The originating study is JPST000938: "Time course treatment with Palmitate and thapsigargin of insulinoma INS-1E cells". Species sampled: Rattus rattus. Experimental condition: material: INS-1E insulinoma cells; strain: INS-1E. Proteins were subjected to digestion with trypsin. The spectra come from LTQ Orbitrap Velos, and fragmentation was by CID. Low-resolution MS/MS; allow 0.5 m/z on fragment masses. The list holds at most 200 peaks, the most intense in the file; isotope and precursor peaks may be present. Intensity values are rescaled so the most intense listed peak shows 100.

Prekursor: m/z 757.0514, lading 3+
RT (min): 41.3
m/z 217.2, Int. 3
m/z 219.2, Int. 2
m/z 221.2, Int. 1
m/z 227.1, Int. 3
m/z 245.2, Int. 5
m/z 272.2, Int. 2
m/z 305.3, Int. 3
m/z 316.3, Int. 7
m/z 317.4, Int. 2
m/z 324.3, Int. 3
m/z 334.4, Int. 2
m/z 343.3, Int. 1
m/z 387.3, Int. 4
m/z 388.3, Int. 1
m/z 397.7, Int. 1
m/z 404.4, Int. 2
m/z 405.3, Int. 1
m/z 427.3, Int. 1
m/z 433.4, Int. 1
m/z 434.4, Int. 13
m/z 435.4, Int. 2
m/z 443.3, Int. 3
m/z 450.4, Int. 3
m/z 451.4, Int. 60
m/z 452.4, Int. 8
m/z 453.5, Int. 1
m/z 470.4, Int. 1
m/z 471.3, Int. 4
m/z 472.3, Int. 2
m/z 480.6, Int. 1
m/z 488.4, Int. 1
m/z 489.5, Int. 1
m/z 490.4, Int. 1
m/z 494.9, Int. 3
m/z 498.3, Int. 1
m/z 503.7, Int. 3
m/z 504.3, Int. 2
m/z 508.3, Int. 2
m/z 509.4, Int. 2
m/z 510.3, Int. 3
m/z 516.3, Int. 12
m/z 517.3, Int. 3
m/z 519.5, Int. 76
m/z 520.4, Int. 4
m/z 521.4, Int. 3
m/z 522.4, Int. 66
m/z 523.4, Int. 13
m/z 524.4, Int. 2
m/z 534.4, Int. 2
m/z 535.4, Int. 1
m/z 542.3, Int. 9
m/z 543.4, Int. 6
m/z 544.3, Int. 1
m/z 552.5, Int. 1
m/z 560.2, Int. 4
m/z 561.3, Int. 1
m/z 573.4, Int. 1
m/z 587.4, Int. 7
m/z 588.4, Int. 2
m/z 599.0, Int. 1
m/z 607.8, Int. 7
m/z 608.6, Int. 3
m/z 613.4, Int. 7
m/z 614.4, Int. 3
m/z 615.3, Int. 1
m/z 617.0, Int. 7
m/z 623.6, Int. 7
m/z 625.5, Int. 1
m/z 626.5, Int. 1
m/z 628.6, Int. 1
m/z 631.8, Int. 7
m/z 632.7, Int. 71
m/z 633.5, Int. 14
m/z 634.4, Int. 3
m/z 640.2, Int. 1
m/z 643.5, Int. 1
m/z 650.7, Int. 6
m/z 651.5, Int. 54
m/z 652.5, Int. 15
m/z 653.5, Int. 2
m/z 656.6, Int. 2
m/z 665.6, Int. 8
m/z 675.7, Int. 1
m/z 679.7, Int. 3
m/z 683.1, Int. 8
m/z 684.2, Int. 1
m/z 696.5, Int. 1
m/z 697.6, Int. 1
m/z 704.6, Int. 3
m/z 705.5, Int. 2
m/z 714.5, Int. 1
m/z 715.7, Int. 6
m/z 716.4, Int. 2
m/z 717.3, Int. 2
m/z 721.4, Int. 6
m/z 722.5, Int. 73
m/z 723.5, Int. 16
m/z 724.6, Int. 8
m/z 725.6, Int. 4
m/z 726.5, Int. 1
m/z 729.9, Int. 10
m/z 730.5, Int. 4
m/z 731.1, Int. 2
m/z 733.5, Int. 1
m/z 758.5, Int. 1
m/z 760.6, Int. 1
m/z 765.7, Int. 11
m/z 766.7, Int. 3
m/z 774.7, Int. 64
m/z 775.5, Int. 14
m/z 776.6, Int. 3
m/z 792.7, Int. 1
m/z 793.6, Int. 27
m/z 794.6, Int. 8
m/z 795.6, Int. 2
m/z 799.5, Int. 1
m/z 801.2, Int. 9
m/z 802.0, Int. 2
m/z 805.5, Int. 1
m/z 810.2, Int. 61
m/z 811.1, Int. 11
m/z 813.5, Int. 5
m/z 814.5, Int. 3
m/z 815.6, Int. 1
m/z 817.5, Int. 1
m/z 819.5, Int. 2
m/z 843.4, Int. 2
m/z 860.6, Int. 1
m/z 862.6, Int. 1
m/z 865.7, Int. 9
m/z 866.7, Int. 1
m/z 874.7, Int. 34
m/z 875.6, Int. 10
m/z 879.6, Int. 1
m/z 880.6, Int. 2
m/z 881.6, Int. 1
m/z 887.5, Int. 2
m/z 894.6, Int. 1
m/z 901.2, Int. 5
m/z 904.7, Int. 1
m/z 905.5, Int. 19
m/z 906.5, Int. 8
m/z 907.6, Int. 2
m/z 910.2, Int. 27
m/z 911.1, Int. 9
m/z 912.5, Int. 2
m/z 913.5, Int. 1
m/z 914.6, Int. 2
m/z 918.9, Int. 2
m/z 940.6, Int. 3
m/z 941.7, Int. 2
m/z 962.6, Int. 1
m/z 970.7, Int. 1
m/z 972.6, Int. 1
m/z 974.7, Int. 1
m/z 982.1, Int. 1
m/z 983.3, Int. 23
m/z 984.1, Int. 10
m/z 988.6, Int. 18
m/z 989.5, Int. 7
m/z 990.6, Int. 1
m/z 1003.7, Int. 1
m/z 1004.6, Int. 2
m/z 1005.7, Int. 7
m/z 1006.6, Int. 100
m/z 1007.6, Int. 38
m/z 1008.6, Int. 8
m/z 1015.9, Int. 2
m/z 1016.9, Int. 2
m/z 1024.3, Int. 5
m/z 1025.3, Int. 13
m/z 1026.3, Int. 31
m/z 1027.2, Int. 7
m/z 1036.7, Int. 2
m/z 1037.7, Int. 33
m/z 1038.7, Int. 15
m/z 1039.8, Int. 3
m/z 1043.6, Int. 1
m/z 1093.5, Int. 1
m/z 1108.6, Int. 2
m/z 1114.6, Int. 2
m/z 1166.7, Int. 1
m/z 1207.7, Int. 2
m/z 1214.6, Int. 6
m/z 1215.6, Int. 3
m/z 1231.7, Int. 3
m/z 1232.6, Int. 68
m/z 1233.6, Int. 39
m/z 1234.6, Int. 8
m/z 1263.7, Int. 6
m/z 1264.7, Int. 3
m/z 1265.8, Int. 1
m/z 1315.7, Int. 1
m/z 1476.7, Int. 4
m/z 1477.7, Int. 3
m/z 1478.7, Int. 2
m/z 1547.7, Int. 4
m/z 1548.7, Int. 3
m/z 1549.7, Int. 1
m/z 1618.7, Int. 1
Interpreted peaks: 1006.6 b7, 519.5 y7 2+, 722.5 y4, 632.7 y9 2+, 1232.6 b9, 522.4 y2, 774.7 b12 2+, 810.2 b13 2+, 451.4 y1, 651.5 y3, 1233.6 b9 isotope, 1007.6 b7 isotope, 874.7 b14 2+, 1037.7 y7, 910.2 b15 2+, 793.6 y5, 905.5 b6, 988.6 b7-H2O, 723.5 y4 isotope, 652.5 y3 isotope, 1038.7 y7 isotope, 523.4 y2 isotope, 434.4 b1, 765.7 b12-H2O 2+, 729.9 b11-H2O 2+, 801.2 b13-H2O 2+, 865.7 b14-H2O 2+, 794.6 y5 isotope, 683.1 y10 2+, 665.6 b10 2+, 452.4 y1 isotope, 906.5 b6 isotope, 617.0 b9 2+, 989.5 b7-H2O isotope, 1214.6 b9-H2O, 1476.7 b11, 1547.7 b12, 1477.7 b11 isotope, 1548.7 b12 isotope, 1215.6 b9-H2O isotope, 704.6 y4-H2O, 940.6 y6, 941.7 y6 isotope, 887.5 b6-H2O, 705.5 y4-H2O isotope, 435.4 b1 isotope
Best candidate: [+304.2054]-ET[-18.0106]DGSETPEPFAAEAK[+304.2054]
Estimated probability: 0.25
Also possible: [+304.2054]-ETD[-18.0106]GSETPEPFAAEAK[+304.2054] (0.25); [+304.2054]-ETDGSE[-18.0106]TPEPFAAEAK[+304.2054] (0.15); [+304.2054]-ETDGS[-18.0106]ETPEPFAAEAK[+304.2054] (0.15)
Measured neutral mass: 2268.132 Da